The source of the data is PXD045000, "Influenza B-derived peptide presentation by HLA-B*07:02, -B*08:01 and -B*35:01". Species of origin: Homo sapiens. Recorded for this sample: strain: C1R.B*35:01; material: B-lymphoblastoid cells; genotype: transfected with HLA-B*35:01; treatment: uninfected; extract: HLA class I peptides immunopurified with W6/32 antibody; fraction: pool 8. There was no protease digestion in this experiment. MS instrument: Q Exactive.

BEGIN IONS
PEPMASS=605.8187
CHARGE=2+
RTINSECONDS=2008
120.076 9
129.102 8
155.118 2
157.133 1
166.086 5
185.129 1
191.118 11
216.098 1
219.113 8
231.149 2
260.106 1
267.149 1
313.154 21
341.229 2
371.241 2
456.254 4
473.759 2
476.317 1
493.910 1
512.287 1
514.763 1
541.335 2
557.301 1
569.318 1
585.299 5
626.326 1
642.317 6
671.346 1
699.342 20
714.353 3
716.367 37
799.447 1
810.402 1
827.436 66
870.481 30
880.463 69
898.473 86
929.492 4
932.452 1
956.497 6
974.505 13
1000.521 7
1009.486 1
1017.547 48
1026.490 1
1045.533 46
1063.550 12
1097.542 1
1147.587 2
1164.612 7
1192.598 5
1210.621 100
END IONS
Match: IARDEGGKAFF
Confidence: almost certain, 99%
Other candidates: -
PTMs: none
Chemical formula: C55H83N15O16
Monoisotopic mass: 1209.6142 Da
Intensity explained: 80%
Bonds covered: 10 of 10
From protein: ADP/ATP translocase 2 (SLC25A5, P05141)
Stretches of unproven order: none
Marked peaks: 157.13 a2, 166.09 y1, 185.13 b2, 191.12 int AF-CO, 219.11 int AF, 313.15 y2, 341.23 b3, 456.25 b4, 512.29 y4, 514.76 b10-NH3^2, 557.30 a5, 585.30 b5, 626.33 y6, 642.32 b6, 671.35 a7, 699.34 b7, 799.45 a8, 810.40 b8-NH3, 827.44 b8, 870.48 a9, 880.46 b9-H2O, 898.47 b9, 1017.55 a10, 1026.49 y9, 1045.53 b10, 1097.54 y10, 1210.62 precursor